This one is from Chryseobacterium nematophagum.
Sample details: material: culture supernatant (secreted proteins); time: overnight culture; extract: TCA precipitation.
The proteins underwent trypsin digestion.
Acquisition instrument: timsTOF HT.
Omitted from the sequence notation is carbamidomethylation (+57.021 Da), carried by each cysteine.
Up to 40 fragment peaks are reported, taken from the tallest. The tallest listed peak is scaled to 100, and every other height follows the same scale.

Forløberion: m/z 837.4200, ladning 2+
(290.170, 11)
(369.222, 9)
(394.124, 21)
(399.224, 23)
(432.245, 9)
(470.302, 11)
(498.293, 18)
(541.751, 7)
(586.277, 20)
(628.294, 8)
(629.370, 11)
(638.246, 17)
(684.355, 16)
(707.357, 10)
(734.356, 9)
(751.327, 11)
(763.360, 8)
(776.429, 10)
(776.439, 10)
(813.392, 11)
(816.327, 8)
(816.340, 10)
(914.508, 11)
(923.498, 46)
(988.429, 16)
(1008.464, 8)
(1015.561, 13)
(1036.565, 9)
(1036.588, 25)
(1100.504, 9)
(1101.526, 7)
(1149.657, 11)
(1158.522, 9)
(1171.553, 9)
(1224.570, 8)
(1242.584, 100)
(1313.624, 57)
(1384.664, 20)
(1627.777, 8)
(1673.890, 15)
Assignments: y8 = 923.498 | y9 = 1036.588 | b3 = 394.124 | b5 = 638.246 | y10 = 1149.657 | y6 = 629.370 | b6 = 751.327 | y7 = 776.429
Candidate: DYDMLIFFSPQGIK
Estimated probability: 0.90
PTMs: none; Molecular formula: C79H116N16O22S; Calculated mass: 1672.8171 Da; Error: +5.0 ppm; Cleavages seen: 6 of 13; Taxon: Chryseobacterium nematophagum; Neutral mass: 1672.825 Da